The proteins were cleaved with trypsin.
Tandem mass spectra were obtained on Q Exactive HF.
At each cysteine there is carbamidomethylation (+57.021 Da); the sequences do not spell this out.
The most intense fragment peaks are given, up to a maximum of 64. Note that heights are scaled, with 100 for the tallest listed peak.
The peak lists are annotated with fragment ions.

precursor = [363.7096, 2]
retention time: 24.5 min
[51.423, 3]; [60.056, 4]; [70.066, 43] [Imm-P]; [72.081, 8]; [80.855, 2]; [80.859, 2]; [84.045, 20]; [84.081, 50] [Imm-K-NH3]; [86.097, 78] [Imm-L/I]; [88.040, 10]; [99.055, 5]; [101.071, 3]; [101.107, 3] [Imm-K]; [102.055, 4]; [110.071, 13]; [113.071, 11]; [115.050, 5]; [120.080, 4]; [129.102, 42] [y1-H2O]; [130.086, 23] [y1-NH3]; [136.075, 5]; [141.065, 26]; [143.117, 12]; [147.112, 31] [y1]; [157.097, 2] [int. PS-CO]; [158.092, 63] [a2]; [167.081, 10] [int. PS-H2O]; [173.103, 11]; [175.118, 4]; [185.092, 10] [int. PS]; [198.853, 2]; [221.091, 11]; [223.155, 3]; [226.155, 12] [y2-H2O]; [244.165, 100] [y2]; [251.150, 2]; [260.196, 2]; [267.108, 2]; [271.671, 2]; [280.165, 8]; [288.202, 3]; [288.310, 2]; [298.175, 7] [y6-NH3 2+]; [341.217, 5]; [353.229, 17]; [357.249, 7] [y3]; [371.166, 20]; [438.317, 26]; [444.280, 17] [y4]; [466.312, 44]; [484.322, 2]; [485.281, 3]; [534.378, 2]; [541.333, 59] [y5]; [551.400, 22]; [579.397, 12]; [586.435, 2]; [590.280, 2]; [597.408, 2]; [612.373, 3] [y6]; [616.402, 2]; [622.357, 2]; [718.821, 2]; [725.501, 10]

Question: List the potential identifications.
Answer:
1. NAPSIPK 0.99

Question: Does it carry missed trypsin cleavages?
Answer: None present.